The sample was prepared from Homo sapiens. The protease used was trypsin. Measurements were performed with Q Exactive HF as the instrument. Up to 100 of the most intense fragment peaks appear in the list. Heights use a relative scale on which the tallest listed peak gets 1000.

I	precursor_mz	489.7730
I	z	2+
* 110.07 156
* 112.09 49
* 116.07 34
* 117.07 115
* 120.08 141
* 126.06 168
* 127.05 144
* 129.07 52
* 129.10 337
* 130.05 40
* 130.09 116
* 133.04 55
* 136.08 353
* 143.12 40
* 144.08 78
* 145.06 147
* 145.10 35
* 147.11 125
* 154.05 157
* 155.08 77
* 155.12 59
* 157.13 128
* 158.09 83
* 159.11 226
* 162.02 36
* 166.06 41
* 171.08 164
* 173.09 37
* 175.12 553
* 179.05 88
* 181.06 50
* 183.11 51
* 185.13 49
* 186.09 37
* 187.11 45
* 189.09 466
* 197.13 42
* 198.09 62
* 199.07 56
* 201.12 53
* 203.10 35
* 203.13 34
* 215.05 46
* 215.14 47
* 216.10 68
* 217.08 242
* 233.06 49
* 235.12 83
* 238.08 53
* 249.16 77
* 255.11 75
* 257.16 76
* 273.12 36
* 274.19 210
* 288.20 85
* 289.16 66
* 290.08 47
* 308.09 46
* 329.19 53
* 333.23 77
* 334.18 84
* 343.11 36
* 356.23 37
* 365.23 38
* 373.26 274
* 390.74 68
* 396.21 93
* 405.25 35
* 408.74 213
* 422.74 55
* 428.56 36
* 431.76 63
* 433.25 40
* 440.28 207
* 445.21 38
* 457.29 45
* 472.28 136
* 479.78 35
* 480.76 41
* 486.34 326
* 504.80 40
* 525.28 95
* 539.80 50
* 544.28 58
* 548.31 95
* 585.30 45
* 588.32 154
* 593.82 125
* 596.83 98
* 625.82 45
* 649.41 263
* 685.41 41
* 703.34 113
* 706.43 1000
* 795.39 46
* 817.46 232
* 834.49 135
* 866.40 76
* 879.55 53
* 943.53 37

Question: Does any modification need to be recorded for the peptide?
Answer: None.

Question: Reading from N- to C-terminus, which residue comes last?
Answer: Arginine, R.

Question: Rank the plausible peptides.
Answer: GSQGYLVVR - near certain, 99%

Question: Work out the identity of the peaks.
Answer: 112.09 imm. R-NH3 | 117.07 a2 | 127.05 b2-H2O | 136.08 imm. Y | 145.06 b2 | 158.09 y1-NH3 | 175.12 y1 | 255.11 b3-H2O | 257.16 y2-NH3 | 273.12 b3 | 274.19 y2 | 334.18 internal GYL | 356.23 y3-NH3 | 373.26 y3 | 433.25 internal GYLV | 486.34 y4 | 649.41 y5 | 706.43 y6 | 817.46 y7-NH3 | 834.49 y7